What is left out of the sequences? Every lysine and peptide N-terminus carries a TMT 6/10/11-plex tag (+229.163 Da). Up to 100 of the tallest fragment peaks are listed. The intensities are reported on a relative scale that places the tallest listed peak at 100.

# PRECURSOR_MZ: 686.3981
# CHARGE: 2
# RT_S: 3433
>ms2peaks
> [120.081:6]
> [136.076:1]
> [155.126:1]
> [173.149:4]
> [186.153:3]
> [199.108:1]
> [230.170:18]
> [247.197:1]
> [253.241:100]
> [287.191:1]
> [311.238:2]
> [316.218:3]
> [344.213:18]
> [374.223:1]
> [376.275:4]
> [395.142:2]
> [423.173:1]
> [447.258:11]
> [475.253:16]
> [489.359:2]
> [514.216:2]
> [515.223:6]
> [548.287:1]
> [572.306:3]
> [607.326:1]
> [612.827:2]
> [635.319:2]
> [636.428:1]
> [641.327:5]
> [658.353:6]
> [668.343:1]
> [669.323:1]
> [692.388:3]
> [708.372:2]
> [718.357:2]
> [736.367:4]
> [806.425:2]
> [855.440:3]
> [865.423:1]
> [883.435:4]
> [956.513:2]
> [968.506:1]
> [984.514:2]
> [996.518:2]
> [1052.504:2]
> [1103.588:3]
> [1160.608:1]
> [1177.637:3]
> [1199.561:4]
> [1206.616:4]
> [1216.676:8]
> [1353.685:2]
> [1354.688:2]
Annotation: 120.081 imm(F); 230.170 whole tag; 287.191 b1; 374.223 b2; 376.275 y1; 489.359 y2; 548.287 b4; 607.326 a5; 635.319 b5; 636.428 y3; 708.372 a6; 718.357 b6-H2O; 736.367 b6; 855.440 a7; 865.423 b7-H2O; 883.435 b7; 996.518 b8
Proposed peptide: GSSSSTFIK
Confidence in the match: 90%
Mods: only the fixed ones; Calculated monoisotopic mass: 1370.7811 Da; Mass error: +0.4 ppm; Explained intensity: 19%; Cleavages seen: 7 of 8; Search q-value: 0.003; Taxon: Homo sapiens; Observed mass: 1370.782 Da; Order taken from the database: none

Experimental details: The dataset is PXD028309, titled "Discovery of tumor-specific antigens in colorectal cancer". The biological material was derived from Homo sapiens. The sample: material: colon tissue (tumor and matched normal adjacent tissue); clinical group: colorectal cancer patient; extract: MHC class I immunoprecipitation (W6/32); tmt channels: normal adjacent tissue (126) and tumor (127N). The digest was prepared with trypsin. MS/MS acquired on Orbitrap Exploris 480.